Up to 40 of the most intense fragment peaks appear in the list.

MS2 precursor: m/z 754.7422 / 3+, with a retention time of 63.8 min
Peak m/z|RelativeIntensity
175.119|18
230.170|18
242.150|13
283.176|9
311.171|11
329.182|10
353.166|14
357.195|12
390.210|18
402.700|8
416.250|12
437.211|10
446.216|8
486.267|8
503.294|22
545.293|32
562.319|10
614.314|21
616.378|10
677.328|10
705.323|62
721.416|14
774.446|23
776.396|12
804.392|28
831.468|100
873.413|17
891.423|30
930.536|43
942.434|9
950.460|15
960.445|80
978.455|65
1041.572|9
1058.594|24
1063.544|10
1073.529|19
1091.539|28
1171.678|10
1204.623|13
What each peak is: [(175.119, "y1"), (390.210, "y4"), (503.294, "y5"), (616.378, "y6"), (774.446, "y8"), (831.468, "y9"), (930.536, "y10"), (1058.594, "y11"), (1171.678, "y12"), (416.250, "b1"), (545.293, "b2"), (705.323, "b3"), (804.392, "b4"), (891.423, "b5"), (978.455, "b6"), (1091.539, "b7"), (1204.623, "b8"), (486.267, "y5-17"), (1041.572, "y11-17"), (873.413, "b5-18"), (960.445, "b6-18"), (1073.529, "b7-18"), (677.328, "a3"), (776.396, "a4"), (950.460, "a6"), (1063.544, "a7"), (242.150, "int LQ"), (329.182, "int GGTI"), (230.170, "whole tag")]
Putative IDs:
1. [TMT6plex]-WEC[Carbamidomethyl]VSSILQVGGTIIGSAR, probability 99%
Mods: a TMT 6/10/11-plex tag on the N-terminus and carbamidomethylation on C3 | Formula: C96[13C]4H165N26[15N]O30S | Mass error: +0.3 ppm | Matched intensity: 86% | Backbone bonds with an ion: 15 of 18 | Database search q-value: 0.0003 | Taxon: Rattus norvegicus | Order taken from the database: G12-T13, G16-A18

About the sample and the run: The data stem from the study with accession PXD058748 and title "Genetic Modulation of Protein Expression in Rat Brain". Organism: Rattus norvegicus. Conditions of this sample: material: whole brain. The peptides come from proteins digested with trypsin. Run on Orbitrap Fusion, fragmented with HCD.